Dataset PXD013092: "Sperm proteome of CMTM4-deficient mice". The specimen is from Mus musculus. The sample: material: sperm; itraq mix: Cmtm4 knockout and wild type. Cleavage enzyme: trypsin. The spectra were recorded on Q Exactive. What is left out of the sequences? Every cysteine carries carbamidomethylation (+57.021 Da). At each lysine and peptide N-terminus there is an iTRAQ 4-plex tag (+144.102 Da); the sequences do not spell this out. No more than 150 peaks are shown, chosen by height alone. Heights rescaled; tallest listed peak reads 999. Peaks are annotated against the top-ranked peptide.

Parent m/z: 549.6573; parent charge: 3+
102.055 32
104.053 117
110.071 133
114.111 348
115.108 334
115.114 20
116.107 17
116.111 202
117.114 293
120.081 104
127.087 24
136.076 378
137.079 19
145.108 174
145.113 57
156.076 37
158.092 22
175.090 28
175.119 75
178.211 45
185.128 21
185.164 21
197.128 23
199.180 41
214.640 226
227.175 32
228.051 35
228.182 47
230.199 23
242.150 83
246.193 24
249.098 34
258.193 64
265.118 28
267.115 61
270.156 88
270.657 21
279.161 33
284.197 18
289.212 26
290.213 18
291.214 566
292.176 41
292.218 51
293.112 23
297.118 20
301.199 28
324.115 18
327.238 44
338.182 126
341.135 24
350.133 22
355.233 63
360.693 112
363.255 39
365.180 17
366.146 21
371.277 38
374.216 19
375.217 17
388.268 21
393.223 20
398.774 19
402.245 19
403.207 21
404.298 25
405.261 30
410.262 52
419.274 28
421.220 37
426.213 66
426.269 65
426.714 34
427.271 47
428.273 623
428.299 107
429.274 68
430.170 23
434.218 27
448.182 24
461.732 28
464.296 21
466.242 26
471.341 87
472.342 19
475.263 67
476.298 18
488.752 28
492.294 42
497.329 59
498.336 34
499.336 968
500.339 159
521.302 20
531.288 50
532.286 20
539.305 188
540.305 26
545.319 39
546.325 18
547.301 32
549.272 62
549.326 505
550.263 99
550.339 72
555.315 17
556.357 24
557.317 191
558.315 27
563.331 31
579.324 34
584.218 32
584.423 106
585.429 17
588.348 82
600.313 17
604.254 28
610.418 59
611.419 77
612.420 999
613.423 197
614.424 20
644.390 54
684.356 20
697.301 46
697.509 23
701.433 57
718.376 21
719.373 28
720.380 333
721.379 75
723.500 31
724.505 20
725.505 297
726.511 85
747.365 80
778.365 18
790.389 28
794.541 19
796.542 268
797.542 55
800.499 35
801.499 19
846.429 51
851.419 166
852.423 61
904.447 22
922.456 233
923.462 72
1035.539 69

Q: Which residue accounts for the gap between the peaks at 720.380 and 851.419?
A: Peak-to-peak difference 131.039; matches methionine (M), residue mass 131.040.

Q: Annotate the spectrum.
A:
612.420: b5
499.336: b4
428.273: y2
291.214: y1
136.076: immonium Y
114.111: tag reporter
115.108: tag reporter
720.380: y4
725.505: b6
117.114: tag reporter
796.542: b7
922.456: y6
214.640: y2^2
116.111: tag reporter
613.423: b5+i
557.317: y3
539.305: y3-H2O
145.108: whole tag
851.419: y5
500.339: b4+i
110.071: immonium H
104.053: immonium M
360.693: y4^2
428.299: b3
584.423: a5
270.156: y3-H2O^2
471.341: a4
726.511: b6+i
242.150: int LGA
721.379: y4+i
923.462: y6+i
1035.539: y7
429.274: y2+i
426.213: y5^2
258.193: b1
355.233: int LGAL
852.423: y5+i
797.542: b7+i
410.262: y2-H2O
292.218: y1+i
199.180: int LI-CO
371.277: b2
426.714: y5^2+i
279.161: y3^2
102.055: immonium E
227.175: int LI
461.732: y6^2
265.118: int YE-CO
558.315: y3+i
540.305: y3-H2O+i
697.509: a6
230.199: a1
430.170: int YEH
293.112: int YE
904.447: y6-H2O
270.657: y3-H2O^2+i
366.146: int AMY
185.128: int AL
614.424: b5+2i
115.114: tag reporter
472.342: a4+i
137.079: immonium Y+i
116.107: tag reporter
585.429: a5+i

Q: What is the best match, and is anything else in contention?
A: ILGALIAMYEHK (0.99)

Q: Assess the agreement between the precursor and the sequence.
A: A theoretical m/z of 549.6562 puts the error at +1.9 ppm.